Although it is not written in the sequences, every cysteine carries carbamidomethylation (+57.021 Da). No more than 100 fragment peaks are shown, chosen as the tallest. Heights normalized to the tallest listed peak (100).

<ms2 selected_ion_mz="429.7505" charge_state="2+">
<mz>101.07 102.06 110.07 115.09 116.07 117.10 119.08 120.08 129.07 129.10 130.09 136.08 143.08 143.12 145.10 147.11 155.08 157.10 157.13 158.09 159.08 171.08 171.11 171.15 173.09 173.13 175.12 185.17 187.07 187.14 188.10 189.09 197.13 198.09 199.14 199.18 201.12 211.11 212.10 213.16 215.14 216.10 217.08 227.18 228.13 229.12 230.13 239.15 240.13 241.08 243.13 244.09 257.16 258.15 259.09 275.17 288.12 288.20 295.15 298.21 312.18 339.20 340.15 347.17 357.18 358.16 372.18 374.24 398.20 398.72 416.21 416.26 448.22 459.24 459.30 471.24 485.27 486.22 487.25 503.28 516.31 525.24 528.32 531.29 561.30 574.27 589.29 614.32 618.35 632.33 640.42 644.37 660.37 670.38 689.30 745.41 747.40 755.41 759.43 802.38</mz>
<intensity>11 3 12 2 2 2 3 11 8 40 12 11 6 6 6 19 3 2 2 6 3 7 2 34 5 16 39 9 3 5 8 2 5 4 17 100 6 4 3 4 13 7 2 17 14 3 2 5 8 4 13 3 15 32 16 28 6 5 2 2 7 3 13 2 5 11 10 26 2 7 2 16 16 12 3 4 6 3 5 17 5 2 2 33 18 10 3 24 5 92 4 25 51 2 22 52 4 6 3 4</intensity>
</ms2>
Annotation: 147.11 = y1, 275.17 = y2, 374.24 = y3, 503.28 = y4, 632.33 = y5, 745.41 = y6, 227.18 = b2, 129.10 = y1-18, 130.09 = y1-17, 257.16 = y2-18, 258.15 = y2-17, 485.27 = y4-18, 614.32 = y5-18, 199.18 = a2, 357.18 = EVQ internal, 372.18 = LEE internal, 471.24 = LEEV internal, 486.22 = EEVQ internal, 101.07 = imm(Q), 102.06 = imm(E)
Possible sequences: {"LLEEVQK": "near certain, 99%"}
Chemical formula: C38H67N9O13; Error: +0.7 ppm; Intensity explained: 44%; Bonds covered: 6 of 6; Protein match: Uncharacterized protein (Tb09.211.1150, Q38E40); Residues: 58-64; Residues whose order the peaks leave open: none

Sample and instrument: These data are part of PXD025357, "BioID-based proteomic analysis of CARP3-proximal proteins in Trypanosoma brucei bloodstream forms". Organism(s): Trypanosoma brucei. Experimental condition: material: cells; time: bloodstream form. The digestion used trypsin. Acquisition instrument: Q Exactive. Fragments with a clear isotope pattern were recalculated as singly charged ions.